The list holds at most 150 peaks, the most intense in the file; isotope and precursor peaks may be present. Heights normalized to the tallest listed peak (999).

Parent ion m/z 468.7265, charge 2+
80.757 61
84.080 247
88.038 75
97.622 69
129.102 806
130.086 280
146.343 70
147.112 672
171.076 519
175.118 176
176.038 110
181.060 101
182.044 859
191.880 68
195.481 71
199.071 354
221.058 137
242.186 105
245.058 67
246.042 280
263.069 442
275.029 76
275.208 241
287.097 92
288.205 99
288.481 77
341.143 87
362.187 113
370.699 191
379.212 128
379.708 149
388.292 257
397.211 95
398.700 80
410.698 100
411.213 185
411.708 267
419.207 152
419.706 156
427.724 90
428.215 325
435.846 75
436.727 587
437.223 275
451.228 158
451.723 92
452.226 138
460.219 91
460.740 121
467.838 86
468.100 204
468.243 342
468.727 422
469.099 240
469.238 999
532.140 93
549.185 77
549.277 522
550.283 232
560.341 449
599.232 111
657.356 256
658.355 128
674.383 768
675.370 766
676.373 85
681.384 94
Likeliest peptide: DM[Oxidation]NGDLKK
Probability correct: 0.99
Modifications: oxidation on M2 | Explained intensity: 41% | Observed mass: 935.438 Da | Stretches of unproven order: G4-D5
Fragment ions:
mz,ion
84.080,immonium K-NH3
88.038,a1
129.102,y1-H2O
130.086,y1-NH3
147.112,y1
199.071,b2-CH4SO
245.058,b2-H2O
263.069,b2
275.208,y2
287.097,int NGD
379.212,y7-CH4SO²⁺
388.292,y3
411.213,y7²⁺
436.727,p-CH4SO²⁺
468.727,p²⁺
532.140,b5-NH3
560.341,y5
657.356,y6-NH3
658.355,y6-NH3 13C
674.383,y6

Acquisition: Sample details: organism: Saccharomyces cerevisiae. The peptides come from proteins digested with trypsin. The spectra were recorded with HCD fragmentation.